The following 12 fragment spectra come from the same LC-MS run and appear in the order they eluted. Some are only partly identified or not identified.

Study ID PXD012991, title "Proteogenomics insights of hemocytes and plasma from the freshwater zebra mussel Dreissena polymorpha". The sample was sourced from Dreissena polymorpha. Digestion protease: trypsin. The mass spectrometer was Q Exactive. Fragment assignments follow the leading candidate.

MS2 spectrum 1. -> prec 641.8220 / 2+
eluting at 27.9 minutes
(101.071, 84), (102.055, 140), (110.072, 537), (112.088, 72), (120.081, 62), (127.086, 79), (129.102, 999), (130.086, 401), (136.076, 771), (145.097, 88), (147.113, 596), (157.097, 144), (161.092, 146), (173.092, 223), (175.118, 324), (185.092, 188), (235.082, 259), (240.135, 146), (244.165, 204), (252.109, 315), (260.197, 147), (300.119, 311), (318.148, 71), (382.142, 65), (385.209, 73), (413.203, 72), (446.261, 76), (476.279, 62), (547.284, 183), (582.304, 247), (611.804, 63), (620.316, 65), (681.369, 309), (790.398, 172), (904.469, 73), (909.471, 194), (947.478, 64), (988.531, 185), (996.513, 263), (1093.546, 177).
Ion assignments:
147.113  y1
244.165  y2
582.304  y5
681.369  y6
909.471  y8
996.513  y9
1093.546  y10
547.284  y10++
129.102  y1-H2O
130.086  y1-NH3
161.092  a2
300.119  internal PSD
413.203  internal PSDI
110.072  immonium H
Shortlist:
1. TSPSDIVSNHPK at M+1 (highly likely)

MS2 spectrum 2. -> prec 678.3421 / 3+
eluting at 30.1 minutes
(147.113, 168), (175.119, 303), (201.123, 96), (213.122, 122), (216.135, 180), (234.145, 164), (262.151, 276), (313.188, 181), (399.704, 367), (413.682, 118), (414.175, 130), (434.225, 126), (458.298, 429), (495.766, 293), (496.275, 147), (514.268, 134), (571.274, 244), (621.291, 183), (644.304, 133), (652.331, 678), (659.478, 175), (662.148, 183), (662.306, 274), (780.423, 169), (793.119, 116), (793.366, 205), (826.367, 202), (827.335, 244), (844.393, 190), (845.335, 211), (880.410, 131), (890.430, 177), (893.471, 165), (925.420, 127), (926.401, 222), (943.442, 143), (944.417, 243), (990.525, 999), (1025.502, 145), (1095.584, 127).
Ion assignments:
147.113  y1
434.225  y4
893.471  y8
990.525  y9
495.766  y9++
944.417  b9
827.335  b8-H2O
414.175  b8-H2O++
880.410  b9-CH4SO
926.401  b9-H2O
313.188  internal PSK
Shortlist:
1. M[Oxidation]ATHTQ[Deamidated]GTVVPSKPFSAEK (about even)
2. M[Oxidation]ATHTQGTVVPSKPFSAEK at M+1 (less likely)
The extra dalton could be deamidation or an isotope peak.

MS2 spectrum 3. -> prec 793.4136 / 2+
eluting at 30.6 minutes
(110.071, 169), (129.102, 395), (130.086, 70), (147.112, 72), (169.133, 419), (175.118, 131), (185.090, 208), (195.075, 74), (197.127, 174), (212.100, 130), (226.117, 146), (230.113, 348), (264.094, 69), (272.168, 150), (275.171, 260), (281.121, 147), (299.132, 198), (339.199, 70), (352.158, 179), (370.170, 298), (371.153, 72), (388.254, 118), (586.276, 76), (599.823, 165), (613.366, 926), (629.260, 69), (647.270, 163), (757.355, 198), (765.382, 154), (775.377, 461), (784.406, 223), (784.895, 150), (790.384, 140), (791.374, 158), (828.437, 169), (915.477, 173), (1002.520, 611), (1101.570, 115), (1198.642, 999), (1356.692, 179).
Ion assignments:
147.112  y1
275.171  y3
388.254  y4
613.366  y6
915.477  y9
1002.520  y10
1198.642  y12
599.823  y12++
230.113  b2
129.102  y1-H2O
130.086  y1-NH3
212.100  b2-H2O
299.132  b3-H2O
370.170  b4-H2O
371.153  b4-NH3
784.406  parent-H2O++
784.895  parent-NH3++
169.133  internal PV-CO
197.127  internal PV
226.117  internal QP
Shortlist:
1. QTSAPVSSSQPQIGAK (more likely than not)

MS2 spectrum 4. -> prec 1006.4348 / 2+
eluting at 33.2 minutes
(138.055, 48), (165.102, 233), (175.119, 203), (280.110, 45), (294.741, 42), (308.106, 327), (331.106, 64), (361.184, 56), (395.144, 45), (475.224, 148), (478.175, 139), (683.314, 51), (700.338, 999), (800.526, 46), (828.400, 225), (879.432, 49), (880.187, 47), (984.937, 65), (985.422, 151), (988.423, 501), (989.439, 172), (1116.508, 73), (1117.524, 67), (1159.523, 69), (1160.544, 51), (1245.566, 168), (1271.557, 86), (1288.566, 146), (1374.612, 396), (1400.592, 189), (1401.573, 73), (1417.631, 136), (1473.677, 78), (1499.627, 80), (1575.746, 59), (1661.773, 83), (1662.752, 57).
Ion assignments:
175.119  y1
361.184  y3
475.224  y4
700.338  y6
828.400  y7
988.423  y8
1159.523  y9
1288.566  y10
1417.631  y11
308.106  b2
395.144  b3
683.314  y6-NH3
1271.557  y10-NH3
1400.592  y11-NH3
478.175  b4-H2O
280.110  a2
Shortlist:
1. FC[Carbamidomethyl]STVEEK[Carbamyl]C[Carbamidomethyl]QPQNGER (highly likely)

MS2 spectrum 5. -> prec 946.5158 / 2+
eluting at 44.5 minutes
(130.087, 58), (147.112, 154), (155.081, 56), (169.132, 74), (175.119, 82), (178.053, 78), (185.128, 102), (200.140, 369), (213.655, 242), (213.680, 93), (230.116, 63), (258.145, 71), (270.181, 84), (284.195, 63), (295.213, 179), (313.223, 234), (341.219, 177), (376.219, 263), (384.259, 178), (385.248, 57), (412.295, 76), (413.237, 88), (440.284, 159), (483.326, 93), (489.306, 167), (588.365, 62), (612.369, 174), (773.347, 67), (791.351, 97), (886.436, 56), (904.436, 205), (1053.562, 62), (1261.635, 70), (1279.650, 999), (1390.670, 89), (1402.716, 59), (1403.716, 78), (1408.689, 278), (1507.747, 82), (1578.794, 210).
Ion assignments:
147.112  y1
376.219  y3
489.306  y4
588.365  y5
1279.650  y12
1408.689  y13
1507.747  y14
1578.794  y15
200.140  b2
313.223  b3
384.259  b4
483.326  b5
612.369  b6
1053.562  b11
1402.716  b14
130.087  y1-NH3
258.145  y2-NH3
1261.635  y12-H2O
1390.670  y13-H2O
295.213  b3-H2O
185.128  internal IA
284.195  internal IAV
413.237  internal IAVE
1403.716  b14 iso1
Shortlist:
1. AKIAVEPETGGSYVITQK at M+1 (almost certain)

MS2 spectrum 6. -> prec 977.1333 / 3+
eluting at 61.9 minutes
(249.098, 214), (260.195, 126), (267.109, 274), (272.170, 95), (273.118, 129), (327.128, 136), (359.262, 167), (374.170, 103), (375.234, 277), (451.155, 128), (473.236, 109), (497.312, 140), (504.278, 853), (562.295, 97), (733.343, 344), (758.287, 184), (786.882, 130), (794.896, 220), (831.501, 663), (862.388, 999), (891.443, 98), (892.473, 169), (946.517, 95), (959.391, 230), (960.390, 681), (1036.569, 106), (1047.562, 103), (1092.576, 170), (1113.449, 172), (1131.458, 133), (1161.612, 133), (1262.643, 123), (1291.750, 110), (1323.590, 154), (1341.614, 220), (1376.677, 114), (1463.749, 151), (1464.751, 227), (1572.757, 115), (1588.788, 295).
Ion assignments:
260.195  y2
359.262  y3
831.501  y7
946.517  y8
1047.562  y9
1161.612  y10
1262.643  y11
1588.788  y14
794.896  y14++
267.109  b2
1131.458  b10
1341.614  b12
891.443  y16-NH3++
249.098  b2-H2O
451.155  b4-H2O
1113.449  b10-H2O
1323.590  b12-H2O
273.118  internal GNT
327.128  internal PDN
374.170  internal PEF
473.236  internal PEFV
Shortlist:
1. EHSDFKN[Deamidated]GNTPLPDNTNTDPEFVVLK (more likely than not)
2. EHSDFKNGN[Deamidated]TPLPDNTNTDPEFVVLK (less likely)
The site of the modification is ambiguous.

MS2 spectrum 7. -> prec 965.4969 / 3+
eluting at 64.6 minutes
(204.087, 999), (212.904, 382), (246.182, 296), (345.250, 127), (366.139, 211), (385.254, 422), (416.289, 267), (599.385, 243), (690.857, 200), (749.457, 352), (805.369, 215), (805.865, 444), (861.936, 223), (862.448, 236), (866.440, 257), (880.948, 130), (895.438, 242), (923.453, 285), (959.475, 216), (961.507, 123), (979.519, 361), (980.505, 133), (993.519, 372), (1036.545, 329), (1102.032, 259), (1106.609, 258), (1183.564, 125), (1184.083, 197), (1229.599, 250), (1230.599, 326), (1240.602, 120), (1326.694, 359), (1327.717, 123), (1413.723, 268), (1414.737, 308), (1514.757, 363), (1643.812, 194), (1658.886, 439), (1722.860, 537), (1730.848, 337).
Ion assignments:
246.182  y2
345.250  y3
416.289  y4
749.457  y7
993.519  y9
1106.609  y10
1326.694  y12
1413.723  y13
1514.757  y14
1643.812  y15
1730.848  y16
866.440  b8
979.519  b9
690.857  b12++
1102.032  b20++
1183.564  b21++
961.507  b9-H2O
1414.737  y13 iso1
Shortlist:
1. HGKEIETAIK[Carbamidomethyl]SETSGYLEDGYLAVVK (about even)
2. HGK[Carbamidomethyl]EIETAIKSETSGYLEDGYLAVVK (less likely)
3. H[Carbamidomethyl]GKEIETAIKSETSGYLEDGYLAVVK (less likely)
The site of the modification is ambiguous.

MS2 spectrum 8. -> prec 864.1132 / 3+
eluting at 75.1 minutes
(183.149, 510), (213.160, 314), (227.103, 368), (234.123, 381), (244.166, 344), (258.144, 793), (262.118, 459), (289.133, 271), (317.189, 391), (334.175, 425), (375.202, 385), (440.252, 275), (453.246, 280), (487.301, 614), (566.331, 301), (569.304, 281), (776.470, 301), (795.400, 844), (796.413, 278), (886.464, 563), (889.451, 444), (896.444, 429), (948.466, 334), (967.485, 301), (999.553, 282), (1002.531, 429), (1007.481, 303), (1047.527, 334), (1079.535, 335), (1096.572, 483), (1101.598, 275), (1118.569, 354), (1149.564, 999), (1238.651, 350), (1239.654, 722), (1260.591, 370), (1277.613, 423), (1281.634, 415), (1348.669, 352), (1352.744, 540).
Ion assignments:
569.304  y5
795.400  y7
896.444  y8
258.144  b3
1079.535  b18++
1007.481  y9-NH3
440.252  b5-H2O
889.451  b15-NH3++
Shortlist:
1. SGLLSIC[Carbamidomethyl]KPFLYWQTPEHDLGK at M+1 (about even)

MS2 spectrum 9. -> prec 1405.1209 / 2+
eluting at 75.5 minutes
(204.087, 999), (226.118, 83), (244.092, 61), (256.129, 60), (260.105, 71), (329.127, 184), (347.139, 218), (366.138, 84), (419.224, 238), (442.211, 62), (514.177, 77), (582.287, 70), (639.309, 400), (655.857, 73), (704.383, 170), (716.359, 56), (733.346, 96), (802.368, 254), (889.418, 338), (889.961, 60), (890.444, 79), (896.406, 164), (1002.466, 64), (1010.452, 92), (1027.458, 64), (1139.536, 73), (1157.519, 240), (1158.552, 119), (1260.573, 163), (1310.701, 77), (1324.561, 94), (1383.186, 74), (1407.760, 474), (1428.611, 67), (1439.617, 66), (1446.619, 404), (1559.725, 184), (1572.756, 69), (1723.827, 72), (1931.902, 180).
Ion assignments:
419.224  y5
582.287  y6
639.309  y7
802.368  y8
1260.573  y12
1446.619  y14
1559.725  y15
1428.611  y14-H2O
Shortlist:
1. VGWSTDDNNM[Oxidation]LLGEEELSYGYGGTGK at M+1 (more likely than not)

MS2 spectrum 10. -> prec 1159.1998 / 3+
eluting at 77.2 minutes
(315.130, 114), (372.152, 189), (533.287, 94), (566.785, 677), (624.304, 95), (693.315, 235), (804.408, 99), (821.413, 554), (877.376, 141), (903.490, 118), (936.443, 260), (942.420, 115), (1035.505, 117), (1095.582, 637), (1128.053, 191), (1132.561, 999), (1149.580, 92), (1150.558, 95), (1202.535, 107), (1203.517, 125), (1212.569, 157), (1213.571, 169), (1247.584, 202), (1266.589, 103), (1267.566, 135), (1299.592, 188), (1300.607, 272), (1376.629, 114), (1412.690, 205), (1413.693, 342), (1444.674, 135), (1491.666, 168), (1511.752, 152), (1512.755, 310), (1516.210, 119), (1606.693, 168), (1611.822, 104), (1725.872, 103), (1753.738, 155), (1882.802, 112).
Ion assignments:
533.287  y4
693.315  y5
821.413  y6
936.443  y7
1035.505  y8
1132.561  y9
566.785  y9++
1247.584  y10
624.304  y10++
1376.629  y11
1491.666  y12
1606.693  y13
1753.738  y14
877.376  y14++
1882.802  y15
1202.535  y20++
1266.589  y21++
1516.210  y28++
315.130  b3
372.152  b4
942.420  b12
Shortlist:
1. DAQGAGSGGGALKGFGFIEFDDEDPVDKC[Carbamidomethyl]NLMR at M+2 (almost certain)

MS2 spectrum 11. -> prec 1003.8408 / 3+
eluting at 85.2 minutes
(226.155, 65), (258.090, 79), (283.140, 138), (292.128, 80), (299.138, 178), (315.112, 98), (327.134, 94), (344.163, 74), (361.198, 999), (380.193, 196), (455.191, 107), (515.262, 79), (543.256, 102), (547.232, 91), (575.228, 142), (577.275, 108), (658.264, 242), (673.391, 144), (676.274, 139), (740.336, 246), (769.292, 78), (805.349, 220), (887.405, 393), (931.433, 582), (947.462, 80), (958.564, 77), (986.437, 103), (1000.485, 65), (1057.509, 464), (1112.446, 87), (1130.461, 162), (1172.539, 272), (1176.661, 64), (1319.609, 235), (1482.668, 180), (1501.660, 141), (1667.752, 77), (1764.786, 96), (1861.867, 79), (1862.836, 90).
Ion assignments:
673.391  y7
958.564  y10
1176.661  y12
986.437  b10
Shortlist:
1. SPVTGNDISDPIDFNLM[Oxidation]FATAIGPTGTLK at M+1 (about even)

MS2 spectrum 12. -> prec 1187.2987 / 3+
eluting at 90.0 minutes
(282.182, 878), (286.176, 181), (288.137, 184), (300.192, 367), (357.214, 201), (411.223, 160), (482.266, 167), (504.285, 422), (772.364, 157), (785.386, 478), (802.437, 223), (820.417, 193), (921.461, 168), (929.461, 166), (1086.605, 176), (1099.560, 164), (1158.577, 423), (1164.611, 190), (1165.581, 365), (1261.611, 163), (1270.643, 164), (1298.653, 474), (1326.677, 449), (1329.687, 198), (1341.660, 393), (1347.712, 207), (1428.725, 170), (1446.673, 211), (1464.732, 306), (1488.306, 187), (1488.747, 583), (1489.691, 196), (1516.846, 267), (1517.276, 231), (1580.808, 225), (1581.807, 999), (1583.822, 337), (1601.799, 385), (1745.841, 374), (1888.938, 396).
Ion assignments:
785.386  y6
1099.560  y9
1341.660  y11
1488.747  y12
1601.799  y13
1888.938  y16
1580.808  y28++
300.192  b3
1583.822  y13-H2O
282.182  b3-H2O
Shortlist:
1. VTVVEGPILIQSYASISSIIFNQSNIGYFKDR at M+1 (more likely than not)
2. VTVVEGPILIQ[Deamidated]SYASISSIIFNQSNIGYFKDR (less likely)
The extra dalton could be deamidation or an isotope peak.